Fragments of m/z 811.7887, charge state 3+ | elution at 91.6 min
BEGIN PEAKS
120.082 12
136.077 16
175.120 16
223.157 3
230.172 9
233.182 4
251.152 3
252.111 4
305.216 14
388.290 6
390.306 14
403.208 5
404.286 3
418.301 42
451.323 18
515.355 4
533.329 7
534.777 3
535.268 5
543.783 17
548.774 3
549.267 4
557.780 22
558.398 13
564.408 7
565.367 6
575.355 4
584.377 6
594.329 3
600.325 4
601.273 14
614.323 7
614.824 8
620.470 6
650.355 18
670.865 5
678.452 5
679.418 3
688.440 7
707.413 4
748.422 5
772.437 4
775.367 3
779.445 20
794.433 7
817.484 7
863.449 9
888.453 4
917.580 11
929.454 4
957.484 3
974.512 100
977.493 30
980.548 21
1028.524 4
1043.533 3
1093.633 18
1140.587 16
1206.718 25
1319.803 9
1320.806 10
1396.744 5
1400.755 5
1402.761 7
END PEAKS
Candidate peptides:
* [TMTpro]-LDTGGDNHLLLYELSSIIR (high)
Mods: a TMTpro tag on the N-terminus; Formula: C102[13C]7H178N26[15N]2O34; Calculated monoisotopic mass: 2432.3236 Da; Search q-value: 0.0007; Precursor neutral mass: 2432.344 Da; Order taken from the database: T3-G5, S15-I18
Assignments:
418.301 b1
977.493 b7
1206.718 y10
557.780 b8++
980.548 y8
1093.633 y9
136.077 imm. Y
175.120 y1
305.216 whole tag
390.306 a1
1320.806 y11 isotope
863.449 b6
1319.803 y11
614.824 b9++ isotope
817.484 y7
533.329 b2
614.323 b9++
688.440 y6
748.422 b5
670.865 b10++
549.267 b8-NH3++
575.355 y5
548.774 b8-H2O++

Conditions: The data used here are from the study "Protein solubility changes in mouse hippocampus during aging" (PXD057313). Source species: Mus musculus. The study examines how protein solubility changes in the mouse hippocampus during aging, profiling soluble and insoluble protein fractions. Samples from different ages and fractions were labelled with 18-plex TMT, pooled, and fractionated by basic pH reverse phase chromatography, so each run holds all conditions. Conditions of this sample: run type: fraction series; material: hippocampus; fraction: 8. Proteins were proteolysed with trypsin. Recorded with HCD fragmentation (instrument: Orbitrap Exploris 480).